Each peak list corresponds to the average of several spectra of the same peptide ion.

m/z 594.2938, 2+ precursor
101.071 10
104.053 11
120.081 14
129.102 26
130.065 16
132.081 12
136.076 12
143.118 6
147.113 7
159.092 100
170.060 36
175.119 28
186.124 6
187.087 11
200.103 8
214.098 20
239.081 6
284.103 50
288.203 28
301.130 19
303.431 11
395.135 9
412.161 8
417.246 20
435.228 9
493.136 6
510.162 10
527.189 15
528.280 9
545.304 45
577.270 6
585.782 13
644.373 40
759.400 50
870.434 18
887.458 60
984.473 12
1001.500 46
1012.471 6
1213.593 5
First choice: WNQDVQELR
Reliability: confident, 99%
Molecular formula: C51H78N16O17 | Bonds covered: 8 of 8
Peak labels: 175.119 -> y1, 288.203 -> y2, 417.246 -> y3, 545.304 -> y4, 644.373 -> y5, 759.400 -> y6, 887.458 -> y7, 1001.500 -> y8, 301.130 -> b2, 528.280 -> y4-NH3, 870.434 -> y7-NH3, 435.228 -> y7-H2O(2+), 984.473 -> y8-NH3, 284.103 -> b2-NH3, 412.161 -> b3-NH3, 527.189 -> b4-NH3, 585.782 -> precursor-NH3(2+), 101.071 -> imm. Q, 159.092 -> imm. W

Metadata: Source species: Escherichia coli. These are HCD spectra.